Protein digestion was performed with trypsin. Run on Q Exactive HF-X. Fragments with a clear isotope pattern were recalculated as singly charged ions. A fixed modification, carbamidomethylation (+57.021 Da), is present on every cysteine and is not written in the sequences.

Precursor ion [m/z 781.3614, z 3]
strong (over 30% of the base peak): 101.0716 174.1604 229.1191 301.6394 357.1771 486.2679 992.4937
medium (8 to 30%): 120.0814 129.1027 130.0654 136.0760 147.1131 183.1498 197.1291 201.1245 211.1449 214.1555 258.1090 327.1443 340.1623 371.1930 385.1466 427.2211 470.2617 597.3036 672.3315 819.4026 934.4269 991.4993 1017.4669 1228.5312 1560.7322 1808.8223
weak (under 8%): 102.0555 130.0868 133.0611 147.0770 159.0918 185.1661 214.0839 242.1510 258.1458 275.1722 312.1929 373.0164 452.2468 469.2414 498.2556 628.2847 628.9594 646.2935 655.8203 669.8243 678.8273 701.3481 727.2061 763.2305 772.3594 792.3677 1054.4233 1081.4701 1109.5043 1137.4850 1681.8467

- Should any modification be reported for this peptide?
  Yes, as follows: oxidation on M10 and oxidation on M12.

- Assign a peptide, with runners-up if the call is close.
  VEQLPLTDAM(ox)FM(ox)DFGEPNQK
Assignment confidence: 99%
Close rivals: none in contention

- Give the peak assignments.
  b3 at 357.1771, y4 at 486.2679, b2 at 229.1191, immonium Q at 101.0716, y8 at 934.4269, a2 at 201.1245, immonium F at 120.0814, y6 at 672.3315, internal-PLTD at 427.2211, y1-H2O at 129.1027, internal-LP-CO at 183.1498, internal-LP at 211.1449, y16-CH4SO at 1808.8223, y7 at 819.4026, y1 at 147.1131, internal-PNQ at 340.1623, b4 at 470.2617, internal-QL-CO at 214.1555, internal-EQ at 258.1090, y5-H2O at 597.3036, y9-CH4SO at 1017.4669, y10 at 1228.5312, internal-EQL at 371.1930, y9 at 1081.4701, internal-PLT at 312.1929, internal-PLTDA at 498.2556, y4-NH3 at 469.2414, y2-NH3 at 258.1458, b4-H2O at 452.2468, internal-QL at 242.1510, y2 at 275.1722, immonium E at 102.0555, y1-NH3 at 130.0868

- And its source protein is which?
  Fibrillar collagen NC1 domain-containing protein (XELAEV_18042426mg, A0A974H606), residues 1842 to 1861; it is shared, with other genes numbering 1.

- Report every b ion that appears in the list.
  b2, b3 and b4.